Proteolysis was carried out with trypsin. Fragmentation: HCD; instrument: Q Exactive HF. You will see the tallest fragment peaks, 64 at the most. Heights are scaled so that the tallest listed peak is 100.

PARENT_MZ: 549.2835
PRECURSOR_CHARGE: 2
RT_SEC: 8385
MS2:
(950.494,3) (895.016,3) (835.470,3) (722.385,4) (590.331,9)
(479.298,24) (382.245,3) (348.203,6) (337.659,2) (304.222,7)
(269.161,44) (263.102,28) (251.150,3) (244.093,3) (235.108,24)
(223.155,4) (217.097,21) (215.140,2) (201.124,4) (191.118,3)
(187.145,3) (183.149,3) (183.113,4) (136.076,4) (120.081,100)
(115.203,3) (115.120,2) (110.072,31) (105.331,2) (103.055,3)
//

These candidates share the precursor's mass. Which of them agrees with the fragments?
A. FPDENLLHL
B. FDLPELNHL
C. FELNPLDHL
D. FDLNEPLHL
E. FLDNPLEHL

Answer: D, FDLNEPLHL.

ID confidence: 0.99
Matched peaks:
- y(2), 269.161
- y(3), 382.245
- y(4), 479.298
- y(6), 722.385
- y(7), 835.470
- y(8), 950.494
- b(2), 263.102
- y(2)-H2O, 251.150
- y(5)-H2O, 590.331
- a(2), 235.108
- int NE, 244.093
- int PLH, 348.203
- Imm-H, 110.072
- Imm-F, 120.081